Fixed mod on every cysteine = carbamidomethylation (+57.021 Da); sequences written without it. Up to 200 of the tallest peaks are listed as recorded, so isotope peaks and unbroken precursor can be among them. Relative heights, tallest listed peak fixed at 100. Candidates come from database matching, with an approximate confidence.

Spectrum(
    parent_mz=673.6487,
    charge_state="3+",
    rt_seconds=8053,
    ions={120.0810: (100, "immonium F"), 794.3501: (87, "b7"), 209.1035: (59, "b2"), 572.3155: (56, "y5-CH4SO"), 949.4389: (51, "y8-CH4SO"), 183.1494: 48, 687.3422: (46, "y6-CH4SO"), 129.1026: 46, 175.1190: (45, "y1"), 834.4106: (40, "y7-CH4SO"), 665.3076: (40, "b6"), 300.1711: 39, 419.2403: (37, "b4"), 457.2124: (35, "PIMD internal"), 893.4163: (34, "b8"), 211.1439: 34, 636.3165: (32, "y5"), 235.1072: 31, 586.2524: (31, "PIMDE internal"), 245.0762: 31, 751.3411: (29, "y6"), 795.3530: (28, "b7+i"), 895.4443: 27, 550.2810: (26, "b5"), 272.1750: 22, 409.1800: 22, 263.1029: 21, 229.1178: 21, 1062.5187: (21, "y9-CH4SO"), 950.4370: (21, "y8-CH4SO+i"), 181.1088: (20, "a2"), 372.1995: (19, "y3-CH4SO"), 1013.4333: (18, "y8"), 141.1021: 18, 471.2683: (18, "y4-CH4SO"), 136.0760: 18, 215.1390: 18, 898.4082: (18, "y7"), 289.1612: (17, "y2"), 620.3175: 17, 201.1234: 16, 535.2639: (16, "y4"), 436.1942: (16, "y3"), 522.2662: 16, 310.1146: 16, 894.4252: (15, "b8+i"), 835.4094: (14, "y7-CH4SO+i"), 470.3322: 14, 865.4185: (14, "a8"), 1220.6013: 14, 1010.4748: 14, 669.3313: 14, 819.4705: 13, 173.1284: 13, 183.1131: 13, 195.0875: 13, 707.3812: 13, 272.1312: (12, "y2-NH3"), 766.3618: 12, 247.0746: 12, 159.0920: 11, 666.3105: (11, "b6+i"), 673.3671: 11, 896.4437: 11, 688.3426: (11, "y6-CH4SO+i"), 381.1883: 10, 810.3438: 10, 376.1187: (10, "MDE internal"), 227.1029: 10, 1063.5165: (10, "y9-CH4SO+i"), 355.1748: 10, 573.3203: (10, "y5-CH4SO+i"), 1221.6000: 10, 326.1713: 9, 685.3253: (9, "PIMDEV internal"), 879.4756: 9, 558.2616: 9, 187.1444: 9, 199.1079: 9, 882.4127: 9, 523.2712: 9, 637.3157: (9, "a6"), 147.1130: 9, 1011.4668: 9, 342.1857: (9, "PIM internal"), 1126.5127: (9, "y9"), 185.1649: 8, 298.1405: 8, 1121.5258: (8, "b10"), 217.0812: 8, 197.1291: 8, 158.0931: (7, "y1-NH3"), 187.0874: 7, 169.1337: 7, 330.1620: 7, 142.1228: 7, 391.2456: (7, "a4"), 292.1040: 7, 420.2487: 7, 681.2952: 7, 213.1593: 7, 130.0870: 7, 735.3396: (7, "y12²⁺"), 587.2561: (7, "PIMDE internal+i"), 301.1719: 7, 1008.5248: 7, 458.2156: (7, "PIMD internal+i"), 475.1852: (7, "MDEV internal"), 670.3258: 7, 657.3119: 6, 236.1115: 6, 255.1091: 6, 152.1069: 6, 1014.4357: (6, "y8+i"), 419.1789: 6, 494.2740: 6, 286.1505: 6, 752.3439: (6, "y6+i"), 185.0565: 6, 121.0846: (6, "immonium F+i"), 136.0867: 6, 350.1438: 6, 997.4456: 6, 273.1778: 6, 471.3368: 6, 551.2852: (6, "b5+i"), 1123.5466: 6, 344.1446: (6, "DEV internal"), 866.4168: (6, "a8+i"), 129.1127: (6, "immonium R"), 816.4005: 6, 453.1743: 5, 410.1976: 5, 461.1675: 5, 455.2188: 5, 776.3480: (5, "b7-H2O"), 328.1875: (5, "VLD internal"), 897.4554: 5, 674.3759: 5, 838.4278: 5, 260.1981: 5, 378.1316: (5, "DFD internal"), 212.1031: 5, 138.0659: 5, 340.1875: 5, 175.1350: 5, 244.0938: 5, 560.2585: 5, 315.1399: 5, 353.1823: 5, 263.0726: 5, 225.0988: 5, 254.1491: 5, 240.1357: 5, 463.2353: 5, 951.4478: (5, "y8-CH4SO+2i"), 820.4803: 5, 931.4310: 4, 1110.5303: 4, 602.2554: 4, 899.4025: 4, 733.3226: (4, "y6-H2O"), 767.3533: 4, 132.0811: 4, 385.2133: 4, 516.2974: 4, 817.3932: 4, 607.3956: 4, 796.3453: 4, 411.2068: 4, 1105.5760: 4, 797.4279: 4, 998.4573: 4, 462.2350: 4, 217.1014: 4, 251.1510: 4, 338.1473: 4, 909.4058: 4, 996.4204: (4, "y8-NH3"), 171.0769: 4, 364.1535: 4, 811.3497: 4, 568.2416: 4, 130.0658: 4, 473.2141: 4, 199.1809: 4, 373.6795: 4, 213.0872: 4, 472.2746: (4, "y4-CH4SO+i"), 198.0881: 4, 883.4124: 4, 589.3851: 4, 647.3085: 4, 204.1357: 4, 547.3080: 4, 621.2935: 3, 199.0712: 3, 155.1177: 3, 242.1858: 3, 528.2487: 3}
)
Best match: HAPIMDEVLDFDTVM[Oxidation]NR, secure
Calculated monoisotopic mass: 2017.9237 Da
Precursor error: +0.3 ppm
Matched intensity: 50%
Bond coverage: 14 of 16
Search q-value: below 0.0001
Protein match: Formate acetyltransferase (pflB, B4EV98)
Position in protein: 463-479
Species: Proteus mirabilis
Stretches of unproven order: H1-A2, P3-I4
Further peaks fit a co-eluting peptide: HGDVIFKPLDGMGGASIFR, 3+, precursor 673.02. Ions: 195.0875 = b2; 310.1146 = b3; 409.1800 = b4; 522.2662 = b5; 669.3313 = b6; 707.3812 = y7; 797.4279 = b7; 838.4278 = y8; 895.4443 = y9; 1010.4748 = y10; 1220.6013 = y12

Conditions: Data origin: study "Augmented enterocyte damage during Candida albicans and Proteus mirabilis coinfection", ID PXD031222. The study's record names Candida albicans and Proteus mirabilis HI4320. Sample details: strain: HI4320; medium: KBM cell culture medium; treatment: none (unconditioned medium); time: 5 h. Enzyme: trypsin. Data were collected on Q Exactive HF.